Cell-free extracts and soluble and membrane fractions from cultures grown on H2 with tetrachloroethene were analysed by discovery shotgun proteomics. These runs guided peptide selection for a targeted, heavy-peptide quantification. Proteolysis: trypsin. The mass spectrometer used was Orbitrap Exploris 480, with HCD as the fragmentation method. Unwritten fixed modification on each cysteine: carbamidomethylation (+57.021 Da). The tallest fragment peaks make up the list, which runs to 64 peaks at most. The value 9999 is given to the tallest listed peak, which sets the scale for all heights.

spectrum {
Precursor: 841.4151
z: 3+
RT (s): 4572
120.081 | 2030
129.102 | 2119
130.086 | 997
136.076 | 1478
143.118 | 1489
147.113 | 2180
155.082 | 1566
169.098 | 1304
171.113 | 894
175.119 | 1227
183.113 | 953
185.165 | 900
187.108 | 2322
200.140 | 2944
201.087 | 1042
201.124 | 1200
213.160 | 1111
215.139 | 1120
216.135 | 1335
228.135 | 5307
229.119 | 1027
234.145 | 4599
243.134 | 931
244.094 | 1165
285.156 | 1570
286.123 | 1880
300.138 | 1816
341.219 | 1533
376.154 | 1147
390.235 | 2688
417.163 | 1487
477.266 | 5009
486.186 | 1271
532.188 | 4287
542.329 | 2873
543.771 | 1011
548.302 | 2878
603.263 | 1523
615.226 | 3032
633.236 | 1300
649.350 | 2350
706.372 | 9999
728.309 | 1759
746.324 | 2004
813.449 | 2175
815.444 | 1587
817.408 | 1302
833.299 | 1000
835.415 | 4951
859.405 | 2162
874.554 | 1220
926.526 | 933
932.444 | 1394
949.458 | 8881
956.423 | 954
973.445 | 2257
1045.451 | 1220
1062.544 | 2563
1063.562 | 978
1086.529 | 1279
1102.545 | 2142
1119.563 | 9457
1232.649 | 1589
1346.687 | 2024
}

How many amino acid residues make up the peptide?
It contains 25 residues.

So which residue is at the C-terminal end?
K, lysine.

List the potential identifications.
VSMPGMMDTILNLGLNEGTASGVSK - 0.99

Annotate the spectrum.
y8 at 706.372, y12 at 1119.563, y10 at 949.458, LN internal at 228.135, y5 at 477.266, y9 at 835.415, y2 at 234.145, PGMMD internal at 532.188, LN-CO internal at 200.140, y6 at 548.302, y4 at 390.235, y11 at 1062.544, y7 at 649.350, b2 at 187.108, y1 at 147.113, y12-NH3 at 1102.545, y1-H2O at 129.102, y14 at 1346.687, MPG internal at 286.123, b3-H2O at 300.138, y13 at 1232.649, NLG internal at 285.156, PG internal at 155.082, ILN internal at 341.219, b6 at 603.263, LG-CO internal at 143.118, MPGM internal at 417.163, y2-H2O at 216.135, b2-H2O at 169.098, y9-H2O at 817.408, PGMMDT internal at 633.236, b10-H2O at 1045.451, NE internal at 244.094, TI internal at 215.139, y1-NH3 at 130.086, LG internal at 171.113

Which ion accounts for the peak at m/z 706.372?
At m/z 706.372: y8, corresponding to the last 8 residues (GTASGVSK), charge 1+.

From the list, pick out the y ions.
y1, y2, y4, y5, y6, y7, y8, y9, y10, y11, y12, y13 and y14.